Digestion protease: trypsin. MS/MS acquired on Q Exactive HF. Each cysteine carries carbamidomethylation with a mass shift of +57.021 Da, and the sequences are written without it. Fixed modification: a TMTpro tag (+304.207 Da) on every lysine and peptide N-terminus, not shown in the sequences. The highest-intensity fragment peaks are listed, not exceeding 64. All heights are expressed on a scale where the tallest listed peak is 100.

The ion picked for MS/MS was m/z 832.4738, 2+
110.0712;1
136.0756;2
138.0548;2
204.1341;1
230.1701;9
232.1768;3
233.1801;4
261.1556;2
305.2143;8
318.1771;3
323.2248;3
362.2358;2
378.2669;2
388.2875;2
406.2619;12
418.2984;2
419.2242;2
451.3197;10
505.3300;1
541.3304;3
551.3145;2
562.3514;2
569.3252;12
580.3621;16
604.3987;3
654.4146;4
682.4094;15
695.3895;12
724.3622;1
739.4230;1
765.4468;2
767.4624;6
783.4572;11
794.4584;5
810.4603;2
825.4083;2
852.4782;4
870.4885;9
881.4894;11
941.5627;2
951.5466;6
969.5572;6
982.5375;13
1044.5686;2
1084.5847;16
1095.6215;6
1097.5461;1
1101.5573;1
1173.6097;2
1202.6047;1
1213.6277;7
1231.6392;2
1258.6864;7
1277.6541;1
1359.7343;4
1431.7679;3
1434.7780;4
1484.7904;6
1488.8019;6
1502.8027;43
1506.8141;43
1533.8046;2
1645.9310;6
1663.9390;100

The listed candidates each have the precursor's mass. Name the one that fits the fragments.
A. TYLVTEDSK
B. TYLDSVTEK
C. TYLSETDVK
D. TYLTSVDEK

D
Matched b and y ions stand at 8 for A, 10 for B, 8 for C and 16 for D.

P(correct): 99%
Fragment matches: 136.0756 = Imm-Y, 305.2143 = whole tag, 378.2669 = a1, 406.2619 = b1, 451.3197 = y1, 541.3304 = a2, 551.3145 = b2-H2O, 562.3514 = y2-H2O, 569.3252 = b2, 580.3621 = y2, 654.4146 = a3, 682.4094 = b3, 695.3895 = y3, 765.4468 = b4-H2O, 783.4572 = b4, 794.4584 = y4, 852.4782 = b5-H2O, 870.4885 = b5, 881.4894 = y5, 941.5627 = a6, 951.5466 = b6-H2O, 969.5572 = b6, 982.5375 = y6, 1084.5847 = b7, 1095.6215 = y7, 1213.6277 = b8, 1258.6864 = y8, 1663.9390 = prec